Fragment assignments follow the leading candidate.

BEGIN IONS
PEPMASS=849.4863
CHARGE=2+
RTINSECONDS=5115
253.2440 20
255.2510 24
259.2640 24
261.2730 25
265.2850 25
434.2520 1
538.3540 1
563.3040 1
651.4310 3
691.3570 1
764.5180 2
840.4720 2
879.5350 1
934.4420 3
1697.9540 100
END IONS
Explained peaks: 538.3540 y2; 651.4310 y3; 764.5180 y4; 879.5350 y5; 434.2520 b1; 563.3040 b2; 691.3570 b3; 934.4420 b5; 840.4720 precursor-H2O++; 1697.9540 precursor
Peptide: [+304.2071]-EEQQDILSK[+304.2071], probability 90%
Modified residues: a TMTpro tag on the N-terminus and a TMTpro tag on K9 | Chemical formula: C61[13C]14H126N14[15N]4O25 | Monoisotopic mass: 1696.9493 Da | Error: +5.2 ppm | Bonds covered: 7 of 8 | Precursor neutral mass: 1696.958 Da

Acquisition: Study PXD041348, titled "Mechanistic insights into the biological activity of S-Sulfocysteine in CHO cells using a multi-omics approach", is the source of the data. The sample was obtained from Cricetulus griseus. Recorded for this sample: run type: fraction series; strain: CHO-K1 GS; material: cells; extract: tryptic peptides, high pH reversed-phase fraction; fraction: fraction 1. Peptides were produced with trypsin as the protease. For these measurements the instrument was timsTOF Pro.